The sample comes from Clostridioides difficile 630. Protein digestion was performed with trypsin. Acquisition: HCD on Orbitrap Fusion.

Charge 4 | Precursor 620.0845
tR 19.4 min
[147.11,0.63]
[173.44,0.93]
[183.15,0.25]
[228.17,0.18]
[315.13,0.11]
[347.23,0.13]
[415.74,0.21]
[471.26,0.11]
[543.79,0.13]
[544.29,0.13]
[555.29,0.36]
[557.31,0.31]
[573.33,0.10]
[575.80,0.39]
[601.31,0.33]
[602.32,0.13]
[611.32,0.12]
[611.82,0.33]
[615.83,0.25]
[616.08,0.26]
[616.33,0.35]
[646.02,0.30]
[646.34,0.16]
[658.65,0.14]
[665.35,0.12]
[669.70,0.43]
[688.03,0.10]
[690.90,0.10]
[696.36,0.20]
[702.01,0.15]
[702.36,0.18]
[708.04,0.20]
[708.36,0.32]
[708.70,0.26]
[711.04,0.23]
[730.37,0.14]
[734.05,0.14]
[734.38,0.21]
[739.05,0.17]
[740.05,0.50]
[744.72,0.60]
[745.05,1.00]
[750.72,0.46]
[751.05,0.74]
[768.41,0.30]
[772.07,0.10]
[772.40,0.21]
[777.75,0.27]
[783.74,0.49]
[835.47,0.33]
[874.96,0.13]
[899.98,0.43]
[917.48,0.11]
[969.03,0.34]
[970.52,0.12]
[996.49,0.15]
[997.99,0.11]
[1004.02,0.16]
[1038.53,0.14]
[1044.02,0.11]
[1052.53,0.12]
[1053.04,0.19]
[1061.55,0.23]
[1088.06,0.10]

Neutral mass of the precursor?
2476.309 Da, the result of (m/z minus 1.00728) times 4.

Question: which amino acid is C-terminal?
Residue: lysine (K).

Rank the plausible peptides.
KVQDAHEAIRPTSVDRTPESIK [0.99]

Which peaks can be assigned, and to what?
751.05 y20 3+ iso1 | 147.11 y1 | 740.05 b20 3+ | 783.74 y21 3+ | 750.72 y20 3+ | 669.70 y18 3+ | 899.98 y16 2+ | 835.47 y15 2+ | 557.31 y15 3+ | 646.02 y17 3+ | 777.75 b21 3+ | 616.08 parent-NH3 4+ iso1 | 615.83 parent-NH3 4+ | 1061.55 y19 2+ | 711.04 b19 3+ | 415.74 y7 2+ | 708.04 y19 3+ | 1053.04 y19-NH3 2+ | 228.17 b2 | 1004.02 y18 2+ | 347.23 y3 | 665.35 y12 2+ | 1052.53 y19-H2O 2+ | 471.26 b4 | 315.13 int(QDA) | 573.33 y5

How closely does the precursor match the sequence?
The calculated m/z is 620.0831, so the error is +2.2 ppm.

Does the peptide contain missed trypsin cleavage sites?
2 missed: after K1 and R16.

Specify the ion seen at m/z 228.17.
The annotation at m/z 228.17 is b2, which stands for the first 2 residues (KV), charge 1+.